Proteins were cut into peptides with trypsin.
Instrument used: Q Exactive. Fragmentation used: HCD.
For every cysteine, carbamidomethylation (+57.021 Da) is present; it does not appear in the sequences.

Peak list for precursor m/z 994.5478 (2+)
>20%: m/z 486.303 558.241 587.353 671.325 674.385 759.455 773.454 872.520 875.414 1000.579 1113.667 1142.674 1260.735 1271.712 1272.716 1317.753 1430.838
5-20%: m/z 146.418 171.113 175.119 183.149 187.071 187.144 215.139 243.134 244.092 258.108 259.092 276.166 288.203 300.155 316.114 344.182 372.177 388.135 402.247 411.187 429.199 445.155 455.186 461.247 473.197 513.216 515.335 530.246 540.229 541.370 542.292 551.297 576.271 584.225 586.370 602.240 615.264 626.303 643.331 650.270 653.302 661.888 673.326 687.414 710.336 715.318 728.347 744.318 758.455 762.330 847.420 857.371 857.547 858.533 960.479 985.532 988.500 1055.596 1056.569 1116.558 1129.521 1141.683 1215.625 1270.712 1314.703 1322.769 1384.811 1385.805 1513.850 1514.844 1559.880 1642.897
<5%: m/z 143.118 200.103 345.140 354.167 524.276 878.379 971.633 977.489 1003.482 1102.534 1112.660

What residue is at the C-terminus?
Arginine, i.e. R.

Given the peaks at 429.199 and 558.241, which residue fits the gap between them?
The gap amounts to 129.042; the matching residue is glutamate (E) at residue mass 129.043.

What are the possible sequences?
IGEEELGFLQVVSTPLTR
Confidence: strong, 90%

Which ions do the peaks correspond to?
175.119: y1
276.166: y2
486.303: y4
587.353: y5
674.385: y6
773.454: y7
872.520: y8
1000.579: y9
1113.667: y10
1260.735: y11
1317.753: y12
1430.838: y13
1559.880: y14
171.113: b2
300.155: b3
429.199: b4
558.241: b5
671.325: b6
728.347: b7
875.414: b8
988.500: b9
1116.558: b10
1215.625: b11
1314.703: b12
411.187: b4-H2O
540.229: b5-H2O
710.336: b7-H2O
143.118: a2
530.246: a5
643.331: a6
847.420: a8
985.532: parent-H2O^2
187.071: internal-GE
187.144: internal-LT-CO
215.139: internal-LT
243.134: internal-EL
259.092: internal-EE
316.114: internal-GEE
354.167: internal-EEL-H2O
372.177: internal-EEL
388.135: internal-EEE
445.155: internal-GEEE